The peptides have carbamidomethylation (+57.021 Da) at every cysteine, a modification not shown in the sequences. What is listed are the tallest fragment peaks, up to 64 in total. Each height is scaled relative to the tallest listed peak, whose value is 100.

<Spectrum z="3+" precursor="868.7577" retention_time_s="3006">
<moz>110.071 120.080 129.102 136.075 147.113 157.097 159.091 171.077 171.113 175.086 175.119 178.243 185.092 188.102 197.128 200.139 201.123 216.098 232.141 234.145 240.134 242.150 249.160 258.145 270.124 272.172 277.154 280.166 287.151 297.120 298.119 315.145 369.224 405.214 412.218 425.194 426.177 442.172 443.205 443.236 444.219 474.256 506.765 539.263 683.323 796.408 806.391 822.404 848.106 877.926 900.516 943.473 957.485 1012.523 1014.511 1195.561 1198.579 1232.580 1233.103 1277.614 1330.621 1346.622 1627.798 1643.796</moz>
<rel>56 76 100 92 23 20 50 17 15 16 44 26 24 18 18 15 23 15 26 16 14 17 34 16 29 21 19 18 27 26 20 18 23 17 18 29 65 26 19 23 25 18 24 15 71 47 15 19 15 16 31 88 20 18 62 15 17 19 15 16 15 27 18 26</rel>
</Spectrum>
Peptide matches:
* QWQIYIEPSINW[Dioxidation]AFLGQHEGR - 90%
Elemental formula: C120H170N32O34
Precursor mass error: -1.7 ppm
Bond coverage: 11 of 20
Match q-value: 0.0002
Precursor neutral mass: 2603.251 Da
Ion assignments: 175.119 (y1) | 232.141 (y2) | 683.323 (y6) | 796.408 (y7) | 943.473 (y8) | 1014.511 (y9) | 1232.580 (y10) | 1346.622 (y11) | 1643.796 (y14) | 822.404 (y14²⁺) | 315.145 (b2) | 443.205 (b3) | 298.119 (b2-NH3) | 425.194 (b3-H2O) | 426.177 (b3-NH3) | 539.263 (b4-NH3) | 287.151 (a2) | 157.097 (int PS-CO) | 171.113 (int LG) | 185.092 (int PS) | 201.123 (int SI) | 242.150 (int QI) | 249.160 (int IY-CO) | 277.154 (int IY) | 405.214 (int QIY) | 412.218 (int PSIN) | 110.071 (Imm-H) | 120.080 (Imm-F) | 136.075 (Imm-Y) | 159.091 (Imm-W)

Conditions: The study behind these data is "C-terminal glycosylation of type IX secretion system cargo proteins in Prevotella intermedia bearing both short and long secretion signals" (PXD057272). Species of origin: Prevotella intermedia ATCC 25611 = DSM 20706. Sample details: strain: ATCC 25611; medium: brain-heart infusion and tryptic soy broth with hemin, vitamin K and cysteine; time: 24 h growth. The digestion used trypsin. MS/MS acquired on Orbitrap Fusion Lumos.